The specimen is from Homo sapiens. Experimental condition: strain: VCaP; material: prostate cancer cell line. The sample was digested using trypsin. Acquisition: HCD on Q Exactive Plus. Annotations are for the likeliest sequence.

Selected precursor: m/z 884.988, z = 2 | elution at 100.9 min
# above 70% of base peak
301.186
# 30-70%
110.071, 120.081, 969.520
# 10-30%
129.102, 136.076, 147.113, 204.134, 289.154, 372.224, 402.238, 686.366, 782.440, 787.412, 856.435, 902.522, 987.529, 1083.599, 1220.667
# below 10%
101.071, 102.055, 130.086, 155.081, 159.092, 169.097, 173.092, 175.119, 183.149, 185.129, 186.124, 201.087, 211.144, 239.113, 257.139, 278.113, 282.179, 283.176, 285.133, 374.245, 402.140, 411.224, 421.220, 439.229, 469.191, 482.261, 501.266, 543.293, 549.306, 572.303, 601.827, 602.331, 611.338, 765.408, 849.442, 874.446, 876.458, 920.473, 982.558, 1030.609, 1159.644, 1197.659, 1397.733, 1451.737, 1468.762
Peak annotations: [(301.186, "y3"), (120.081, "immonium F"), (969.520, "b8-H2O"), (110.071, "immonium H"), (402.238, "b3"), (289.154, "b2"), (372.224, "y4"), (129.102, "y1-H2O"), (147.113, "y1"), (782.440, "y8"), (204.134, "y2"), (856.435, "b7-H2O"), (987.529, "b8"), (787.412, "b6"), (686.366, "b5"), (1083.599, "y11"), (1220.667, "y12"), (874.446, "b7"), (283.176, "y3-H2O"), (183.149, "int LP-CO"), (982.558, "y10"), (130.086, "y1-NH3"), (239.113, "int HT"), (285.133, "int FH"), (374.245, "a3"), (102.055, "immonium E"), (411.224, "int PIAE"), (482.261, "int PIAEA"), (572.303, "y6"), (211.144, "int LP"), (549.306, "b4"), (155.081, "int PG"), (1397.733, "b12"), (186.124, "y2-H2O"), (602.331, "y12-H2O(2+) M+1"), (439.229, "int HTSL"), (1197.659, "b10"), (282.179, "int PIA"), (501.266, "y5"), (173.092, "int AE-CO"), (601.827, "y12-H2O(2+)"), (257.139, "int FH-CO"), (185.129, "int IA"), (169.097, "int AP"), (765.408, "y8-NH3"), (201.087, "int AE")]
Peptide candidates:
* (fo)-LFLFHTSLPIAEAPGK	90%
Mods: formylation on the N-terminus; Elemental formula: C85H129N19O22; Monoisotopic mass: 1767.9560 Da; Explained intensity: 86%; Bonds covered: 13 of 15; Source protein: Protein transport protein Sec24C (SEC24C, P53992); Location: 639-654; Taxon: Homo sapiens; Neutral mass: 1767.961 Da; Residues whose order the peaks leave open: L1-F2, P9-I10